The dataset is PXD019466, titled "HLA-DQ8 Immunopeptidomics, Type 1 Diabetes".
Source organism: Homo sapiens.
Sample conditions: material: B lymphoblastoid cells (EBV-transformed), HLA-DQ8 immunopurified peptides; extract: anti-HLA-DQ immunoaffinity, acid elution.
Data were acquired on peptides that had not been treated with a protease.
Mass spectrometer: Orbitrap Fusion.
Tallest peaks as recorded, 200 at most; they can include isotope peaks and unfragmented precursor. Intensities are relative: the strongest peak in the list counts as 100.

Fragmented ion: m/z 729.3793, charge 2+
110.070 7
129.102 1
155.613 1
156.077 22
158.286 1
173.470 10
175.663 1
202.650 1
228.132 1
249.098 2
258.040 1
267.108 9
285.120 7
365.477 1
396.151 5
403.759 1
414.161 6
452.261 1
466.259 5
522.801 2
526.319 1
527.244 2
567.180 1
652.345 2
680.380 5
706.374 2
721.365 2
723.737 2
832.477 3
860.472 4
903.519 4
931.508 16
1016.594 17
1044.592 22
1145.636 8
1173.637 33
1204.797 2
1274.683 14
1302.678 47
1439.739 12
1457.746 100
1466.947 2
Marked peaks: [(156.077, "y1"), (285.120, "y2"), (414.161, "y3"), (527.244, "y4"), (860.472, "b8"), (931.508, "b9"), (466.259, "b9++"), (1044.592, "b10"), (522.801, "b10++"), (1173.637, "b11"), (1302.678, "b12"), (267.108, "y2-H2O"), (396.151, "y3-H2O"), (832.477, "a8"), (903.519, "a9"), (1016.594, "a10"), (1145.636, "a11"), (1274.683, "a12"), (1457.746, "p"), (228.132, "NL internal"), (110.070, "imm H")]
Suggested sequence: GKGARYNLAIEEH, very likely, 90%
Modified residues: none
Monoisotopic mass: 1456.7423 Da
Error: +1.2 ppm
Share of listed intensity explained: 87%
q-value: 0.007
Protein: Cathepsin Z (CTSZ, Q9UBR2)
Order taken from the database: G1-L8